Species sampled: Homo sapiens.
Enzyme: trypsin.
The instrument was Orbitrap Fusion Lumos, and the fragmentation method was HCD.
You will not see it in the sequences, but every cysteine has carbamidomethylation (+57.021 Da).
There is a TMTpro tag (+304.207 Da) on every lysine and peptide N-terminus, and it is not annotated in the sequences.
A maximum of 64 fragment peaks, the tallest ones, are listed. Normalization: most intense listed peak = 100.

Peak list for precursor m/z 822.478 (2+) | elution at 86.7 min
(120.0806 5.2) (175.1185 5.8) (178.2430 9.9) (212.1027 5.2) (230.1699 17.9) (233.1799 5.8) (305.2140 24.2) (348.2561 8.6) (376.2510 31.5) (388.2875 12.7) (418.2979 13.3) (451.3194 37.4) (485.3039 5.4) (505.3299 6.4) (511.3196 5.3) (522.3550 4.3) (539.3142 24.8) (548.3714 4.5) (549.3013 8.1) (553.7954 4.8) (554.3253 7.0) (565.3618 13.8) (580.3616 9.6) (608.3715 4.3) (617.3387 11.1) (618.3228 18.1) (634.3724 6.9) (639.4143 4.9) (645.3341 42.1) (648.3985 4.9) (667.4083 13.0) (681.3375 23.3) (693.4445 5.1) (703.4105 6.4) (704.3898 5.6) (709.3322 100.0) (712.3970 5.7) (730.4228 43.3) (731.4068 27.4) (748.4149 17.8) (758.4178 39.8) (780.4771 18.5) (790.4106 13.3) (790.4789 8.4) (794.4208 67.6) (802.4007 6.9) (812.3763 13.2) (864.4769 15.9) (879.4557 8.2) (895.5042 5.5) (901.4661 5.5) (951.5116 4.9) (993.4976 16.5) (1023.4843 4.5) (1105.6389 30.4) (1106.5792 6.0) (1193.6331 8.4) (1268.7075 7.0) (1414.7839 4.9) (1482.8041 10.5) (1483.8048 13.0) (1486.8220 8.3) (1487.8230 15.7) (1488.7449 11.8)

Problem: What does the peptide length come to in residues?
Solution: A total of 9 residues.

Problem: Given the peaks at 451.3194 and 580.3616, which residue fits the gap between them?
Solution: The separation is 129.0422, consistent with glutamate (E) at residue mass 129.0426.

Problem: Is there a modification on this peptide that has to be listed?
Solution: No, nothing to report.

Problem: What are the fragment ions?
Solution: 451.3194 is y1, 580.3616 is y2, 693.4445 is y3, 780.4771 is y4, 895.5042 is y5, 1105.6389 is y7, 1268.7075 is y8, 376.2510 is b1, 539.3142 is b2, 864.4769 is b5, 951.5116 is b6, 1193.6331 is b8, 348.2561 is a1, 511.3196 is a2, 608.3715 is a3, 305.2140 is tag ion

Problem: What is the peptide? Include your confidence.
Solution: AYPLDSLEK (prob. 0.99)

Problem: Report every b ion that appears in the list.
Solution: b1, b2, b5, b6 and b8.

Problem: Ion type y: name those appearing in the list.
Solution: y1, y2, y3, y4, y5, y7 and y8.